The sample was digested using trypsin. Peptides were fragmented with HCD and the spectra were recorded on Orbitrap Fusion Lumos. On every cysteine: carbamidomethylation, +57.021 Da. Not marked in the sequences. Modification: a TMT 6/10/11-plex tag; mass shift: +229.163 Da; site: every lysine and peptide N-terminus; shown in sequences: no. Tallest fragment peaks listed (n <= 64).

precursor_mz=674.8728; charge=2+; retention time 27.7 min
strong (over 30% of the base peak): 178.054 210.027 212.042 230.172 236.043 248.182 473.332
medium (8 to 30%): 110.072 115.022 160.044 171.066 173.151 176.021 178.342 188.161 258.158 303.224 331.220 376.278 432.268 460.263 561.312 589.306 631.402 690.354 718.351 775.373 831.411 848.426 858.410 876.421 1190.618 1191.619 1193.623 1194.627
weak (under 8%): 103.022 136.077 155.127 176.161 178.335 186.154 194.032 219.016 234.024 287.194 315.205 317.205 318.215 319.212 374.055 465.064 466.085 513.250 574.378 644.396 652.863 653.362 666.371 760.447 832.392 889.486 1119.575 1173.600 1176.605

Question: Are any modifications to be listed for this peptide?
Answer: The answer is no.

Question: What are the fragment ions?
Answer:
y1 +K	376.278
y2 +P	473.332
y3 +T	574.378
y4 +G	631.402
y5 +E	760.447
y6 +E	889.486
b1 +T	331.220
b2 +E	460.263
b3 +E	589.306
b4 +E	718.351
b5 +G	775.373
b6 +T	876.421
b6-H2O	858.410
a1	303.224
a2	432.268
a3	561.312
a4	690.354
a6	848.426
intact tag	230.172

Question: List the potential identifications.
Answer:
- TEEEGTPK (99%)

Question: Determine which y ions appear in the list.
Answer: y1, y2, y3, y4, y5 and y6.